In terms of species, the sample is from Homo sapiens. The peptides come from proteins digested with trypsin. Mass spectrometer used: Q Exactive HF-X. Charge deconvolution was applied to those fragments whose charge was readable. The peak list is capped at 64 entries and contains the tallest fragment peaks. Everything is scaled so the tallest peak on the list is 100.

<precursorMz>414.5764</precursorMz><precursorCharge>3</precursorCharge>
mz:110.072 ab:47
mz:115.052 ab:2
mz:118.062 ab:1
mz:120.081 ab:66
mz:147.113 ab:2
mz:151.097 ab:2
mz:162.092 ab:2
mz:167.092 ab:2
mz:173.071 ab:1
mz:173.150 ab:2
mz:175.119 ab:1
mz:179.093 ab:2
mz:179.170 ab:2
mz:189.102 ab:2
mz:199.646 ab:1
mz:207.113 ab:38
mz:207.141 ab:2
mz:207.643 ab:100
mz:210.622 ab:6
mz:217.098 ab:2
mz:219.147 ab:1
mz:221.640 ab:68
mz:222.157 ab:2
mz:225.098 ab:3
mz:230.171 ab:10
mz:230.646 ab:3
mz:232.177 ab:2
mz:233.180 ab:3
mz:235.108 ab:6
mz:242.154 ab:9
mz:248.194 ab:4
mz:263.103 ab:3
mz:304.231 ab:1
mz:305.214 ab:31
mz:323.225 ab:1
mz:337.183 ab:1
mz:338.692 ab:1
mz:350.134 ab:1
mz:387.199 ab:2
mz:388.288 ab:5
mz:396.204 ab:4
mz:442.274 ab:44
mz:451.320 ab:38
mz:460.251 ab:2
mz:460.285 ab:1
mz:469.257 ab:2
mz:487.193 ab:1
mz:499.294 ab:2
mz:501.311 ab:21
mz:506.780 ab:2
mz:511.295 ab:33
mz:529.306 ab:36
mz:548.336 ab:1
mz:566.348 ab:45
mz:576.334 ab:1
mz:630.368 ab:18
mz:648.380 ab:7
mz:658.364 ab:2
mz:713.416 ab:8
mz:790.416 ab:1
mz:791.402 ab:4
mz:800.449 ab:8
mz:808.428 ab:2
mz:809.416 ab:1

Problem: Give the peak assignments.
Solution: 451.32 is y1, 566.35 is y2, 713.42 is y3, 800.45 is y4, 442.27 is b4, 221.64 is b4++, 529.31 is b5, 338.69 is b6++, 791.40 is b7, 396.20 is b7++, 548.34 is y2-H2O, 511.30 is b5-H2O, 658.36 is b6-H2O, 387.20 is b7-H2O++, 501.31 is a5, 207.11 is int. SF-CO, 217.10 is int. SF-H2O, 235.11 is int. SF, 263.10 is int. FD, 350.13 is int. SFD, 120.08 is immonium F, 305.21 is tag ion

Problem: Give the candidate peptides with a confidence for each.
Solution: RSVVSFDK(tmtpro)
Estimated probability: 85%

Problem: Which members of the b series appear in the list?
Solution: b4, b5, b6 and b7.